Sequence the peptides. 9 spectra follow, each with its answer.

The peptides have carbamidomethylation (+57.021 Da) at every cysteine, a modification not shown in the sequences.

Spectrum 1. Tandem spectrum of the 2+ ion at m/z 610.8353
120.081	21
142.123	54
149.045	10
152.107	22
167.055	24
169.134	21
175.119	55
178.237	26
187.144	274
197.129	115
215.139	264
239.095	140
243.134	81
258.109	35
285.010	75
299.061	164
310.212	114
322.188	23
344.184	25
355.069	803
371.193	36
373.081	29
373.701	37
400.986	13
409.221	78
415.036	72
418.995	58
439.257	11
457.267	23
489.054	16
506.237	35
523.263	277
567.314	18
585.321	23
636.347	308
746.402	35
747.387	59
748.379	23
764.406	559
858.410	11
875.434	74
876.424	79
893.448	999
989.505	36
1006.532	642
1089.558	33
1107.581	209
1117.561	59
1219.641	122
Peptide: LTIEQINSFR (high, 99%)
Mods: none
Precursor mass error: -0.0 ppm
Taxon: Trichoplusia ni
What each peak is:
immonium F 120.081
y1 175.119
a2 187.144
b2-H2O 197.129
b2 215.139
int IE 243.134
int EQ 258.109
b3-H2O 310.212
y2 322.188
int TIE 344.184
int IEQ 371.193
y6-H2O++ 373.701
y3 409.221
b4-H2O 439.257
b4 457.267
y4-NH3 506.237
y4 523.263
b5-H2O 567.314
b5 585.321
y5 636.347
y6-H2O 746.402
y6 764.406
y7-H2O 875.434
y7-NH3 876.424
y7 893.448
y8-NH3 989.505
y8 1006.532
y9 1107.581

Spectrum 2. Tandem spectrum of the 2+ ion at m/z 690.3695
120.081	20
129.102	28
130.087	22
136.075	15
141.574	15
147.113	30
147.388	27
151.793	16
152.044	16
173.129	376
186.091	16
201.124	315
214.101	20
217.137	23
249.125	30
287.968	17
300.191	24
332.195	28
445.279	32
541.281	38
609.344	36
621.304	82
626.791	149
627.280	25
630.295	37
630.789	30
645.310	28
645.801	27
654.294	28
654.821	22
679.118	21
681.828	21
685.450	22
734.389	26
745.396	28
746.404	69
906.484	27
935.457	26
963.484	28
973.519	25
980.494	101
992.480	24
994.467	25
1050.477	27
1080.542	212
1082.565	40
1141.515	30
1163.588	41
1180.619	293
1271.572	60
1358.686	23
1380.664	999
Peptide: TVVTSFHYLNAK (high, 99%)
Mods: none
Precursor mass error: -0.0 ppm
Taxon: Trichoplusia ni
What each peak is:
immonium F 120.081
y1-H2O 129.102
y1-NH3 130.087
immonium Y 136.075
y1 147.113
a2 173.129
b2 201.124
b3 300.191
y3 332.195
y4 445.279
y6 745.396
b8 935.457
y9 1080.542

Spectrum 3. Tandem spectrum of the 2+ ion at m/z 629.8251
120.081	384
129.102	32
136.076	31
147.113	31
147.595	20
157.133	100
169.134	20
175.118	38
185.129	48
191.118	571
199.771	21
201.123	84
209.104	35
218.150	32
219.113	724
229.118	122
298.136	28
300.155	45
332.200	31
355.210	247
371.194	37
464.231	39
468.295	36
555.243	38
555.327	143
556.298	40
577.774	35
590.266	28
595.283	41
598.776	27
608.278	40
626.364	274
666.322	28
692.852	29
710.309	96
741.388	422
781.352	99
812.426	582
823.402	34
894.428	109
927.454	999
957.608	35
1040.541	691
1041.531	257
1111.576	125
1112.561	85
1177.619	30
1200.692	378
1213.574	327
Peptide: FALDADASLHAK (high, 99%)
Mods: none
Precursor mass error: +0.2 ppm
What each peak is:
immonium F 120.081
y1-H2O 129.102
y1 147.113
int AL-CO 157.133
int AL 185.129
a2 191.118
y2-NH3 201.123
int HA 209.104
y2 218.150
b2 219.113
int LD 229.118
int ALD 300.155
b3 332.200
y3 355.210
y7++ 371.194
y9++ 464.231
y4 468.295
y5 555.327
y11++ 556.298
y6 626.364
y7 741.388
y8 812.426
y9 927.454
y10 1040.541
y11 1111.576

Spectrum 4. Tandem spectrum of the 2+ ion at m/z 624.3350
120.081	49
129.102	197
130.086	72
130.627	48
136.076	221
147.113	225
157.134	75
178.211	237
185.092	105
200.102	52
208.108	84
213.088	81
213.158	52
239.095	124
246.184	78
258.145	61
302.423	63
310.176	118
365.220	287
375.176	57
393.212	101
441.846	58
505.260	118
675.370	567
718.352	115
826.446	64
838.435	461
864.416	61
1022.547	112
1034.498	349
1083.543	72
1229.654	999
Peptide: QPALYGITQEK (high, 99%)
Mods: none
Precursor mass error: -0.2 ppm
Taxon: Trichoplusia ni
What each peak is:
y1-H2O 129.102
y1-NH3 130.086
immonium Y 136.076
y1 147.113
b2-H2O 208.108
y2-H2O 258.145
b4-NH3 393.212
y4 505.260
y6 675.370
b8-H2O 826.446
y7 838.435
y9 1022.547
b10-H2O 1083.543

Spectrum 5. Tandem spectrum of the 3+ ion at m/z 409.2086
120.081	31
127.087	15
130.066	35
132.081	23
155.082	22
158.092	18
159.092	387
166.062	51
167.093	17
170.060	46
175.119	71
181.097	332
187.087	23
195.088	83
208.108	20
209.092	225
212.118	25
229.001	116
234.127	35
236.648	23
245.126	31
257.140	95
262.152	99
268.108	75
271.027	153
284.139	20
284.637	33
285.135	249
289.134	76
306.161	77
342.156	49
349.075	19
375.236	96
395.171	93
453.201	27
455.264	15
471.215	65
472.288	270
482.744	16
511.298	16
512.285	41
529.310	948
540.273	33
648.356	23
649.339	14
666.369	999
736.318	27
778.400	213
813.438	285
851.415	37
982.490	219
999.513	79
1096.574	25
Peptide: EPWFHGPISR (high, 99%)
Mods: none
Precursor mass error: -0.0 ppm
What each peak is:
immonium F 120.081
int GP-CO 127.087
int GP 155.082
y1-NH3 158.092
immonium W 159.092
int HG-CO 167.093
y1 175.119
int HG 195.088
b2-H2O 209.092
y4++ 236.648
y2-NH3 245.126
int FH-CO 257.140
y2 262.152
int PW 284.139
int FH 285.135
int FHG 342.156
y3 375.236
b3-H2O 395.171
y4-NH3 455.264
int WFH 471.215
y4 472.288
y5-H2O 511.298
y5-NH3 512.285
y5 529.310
y9-NH3++ 540.273
y6-H2O 648.356
y6-NH3 649.339
y6 666.369
b6-H2O 736.318
y7 813.438
y8-NH3 982.490
y8 999.513
y9 1096.574

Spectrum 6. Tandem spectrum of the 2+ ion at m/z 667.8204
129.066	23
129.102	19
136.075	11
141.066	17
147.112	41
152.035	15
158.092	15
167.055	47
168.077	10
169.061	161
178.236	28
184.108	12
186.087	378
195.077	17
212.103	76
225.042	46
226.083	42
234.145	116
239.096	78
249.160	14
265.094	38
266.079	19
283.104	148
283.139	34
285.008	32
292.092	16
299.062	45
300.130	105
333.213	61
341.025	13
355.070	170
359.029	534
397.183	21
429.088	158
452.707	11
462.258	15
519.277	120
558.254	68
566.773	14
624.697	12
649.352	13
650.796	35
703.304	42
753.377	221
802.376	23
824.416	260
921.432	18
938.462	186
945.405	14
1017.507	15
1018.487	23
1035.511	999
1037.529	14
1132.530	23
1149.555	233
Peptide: GQNPNASFGEVSK (high, 99%)
Mods: none
Precursor mass error: +0.0 ppm
What each peak is:
y1-H2O 129.102
y1 147.112
a2 158.092
b2-H2O 168.077
b2-NH3 169.061
int NP-CO 184.108
b2 186.087
int NP 212.103
y2 234.145
b3-NH3 283.104
int PNA 283.139
b3 300.130
y3 333.213
b4 397.183
y4 462.258
y5 519.277
y11-NH3++ 566.773
y7 753.377
y8 824.416
y9-NH3 921.432
y9 938.462
y10-H2O 1017.507
y10-NH3 1018.487
y10 1035.511
y11-NH3 1132.530
y11 1149.555

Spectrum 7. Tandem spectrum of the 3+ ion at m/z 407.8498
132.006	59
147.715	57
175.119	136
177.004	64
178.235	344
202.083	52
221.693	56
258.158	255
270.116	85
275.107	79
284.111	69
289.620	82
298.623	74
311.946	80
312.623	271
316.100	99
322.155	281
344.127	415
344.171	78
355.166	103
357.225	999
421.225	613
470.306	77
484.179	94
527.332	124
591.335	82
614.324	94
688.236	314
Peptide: DSHGSM[Oxidation]GLVM[Oxidation]R (high, 99%)
Mods: oxidation on M6 and oxidation on M10
Precursor mass error: -0.2 ppm
Taxon: Trichoplusia ni
What each peak is:
y1 175.119
y2-CH4SO 258.158
y2 322.155
y3-CH4SO 357.225
y3 421.225
y4-CH4SO 470.306
b5 484.179
y5-CH4SO 527.332
y5 591.335
b7 688.236

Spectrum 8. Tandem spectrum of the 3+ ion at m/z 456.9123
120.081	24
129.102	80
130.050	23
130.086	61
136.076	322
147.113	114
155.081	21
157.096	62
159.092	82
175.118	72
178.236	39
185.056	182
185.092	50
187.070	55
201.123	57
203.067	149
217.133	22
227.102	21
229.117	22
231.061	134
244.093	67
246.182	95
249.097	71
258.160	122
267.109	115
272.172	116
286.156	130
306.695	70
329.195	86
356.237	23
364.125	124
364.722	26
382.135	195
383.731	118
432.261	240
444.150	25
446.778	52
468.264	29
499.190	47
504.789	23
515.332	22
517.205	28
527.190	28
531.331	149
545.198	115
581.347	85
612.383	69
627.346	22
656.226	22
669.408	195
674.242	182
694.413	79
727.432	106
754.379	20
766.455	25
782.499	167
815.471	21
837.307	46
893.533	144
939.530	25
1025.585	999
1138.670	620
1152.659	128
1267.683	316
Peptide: DDLDQALLRPGR (high, 99%)
Mods: none
Precursor mass error: -0.5 ppm
What each peak is:
y1 175.118
a2 203.067
b2 231.061
y3 329.195
y6++ 356.237
y4-NH3 468.264
y9-NH3++ 504.789
y5-NH3 581.347
y11++ 627.346
y7 782.499
y8-NH3 893.533
y9 1025.585
y10 1138.670

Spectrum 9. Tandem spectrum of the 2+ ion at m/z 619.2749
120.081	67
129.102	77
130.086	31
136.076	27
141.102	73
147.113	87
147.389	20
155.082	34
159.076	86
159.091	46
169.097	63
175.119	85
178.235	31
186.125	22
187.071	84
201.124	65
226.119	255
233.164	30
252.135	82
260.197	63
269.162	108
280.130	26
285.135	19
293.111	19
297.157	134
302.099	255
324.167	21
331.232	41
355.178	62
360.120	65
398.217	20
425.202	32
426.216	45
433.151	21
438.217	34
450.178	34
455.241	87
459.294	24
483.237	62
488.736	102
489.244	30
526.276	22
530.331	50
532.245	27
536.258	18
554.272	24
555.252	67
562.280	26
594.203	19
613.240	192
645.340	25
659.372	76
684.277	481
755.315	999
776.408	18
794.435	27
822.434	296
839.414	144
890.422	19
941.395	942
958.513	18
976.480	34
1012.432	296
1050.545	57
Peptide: AGPAWAAYCDR (high, 99%)
Mods: only the fixed ones
Precursor mass error: +0.5 ppm
Taxon: Trichoplusia ni
What each peak is:
immonium Y 136.076
int PA-CO 141.102
int GP 155.082
immonium W 159.091
int PA 169.097
y1 175.119
b3 226.119
a4 269.162
b4 297.157
int PAW 355.178
int PAWA 426.216
y3-NH3 433.151
y3 450.178
a5 455.241
b5 483.237
a6 526.276
b6-H2O 536.258
b6 554.272
y9++ 555.252
y4 613.240
y5 684.277
y6 755.315
y7 941.395
y8 1012.432

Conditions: The study's record names Spodoptera frugiperda and Trichoplusia ni. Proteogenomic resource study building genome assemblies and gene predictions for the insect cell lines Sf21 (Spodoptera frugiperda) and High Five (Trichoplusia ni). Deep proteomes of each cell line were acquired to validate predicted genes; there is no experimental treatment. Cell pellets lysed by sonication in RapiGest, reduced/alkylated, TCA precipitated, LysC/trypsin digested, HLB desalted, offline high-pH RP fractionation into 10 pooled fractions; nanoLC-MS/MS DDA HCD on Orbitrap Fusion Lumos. Proteins were cut into peptides with trypsin. Charge deconvolution was applied to those fragments whose charge was readable.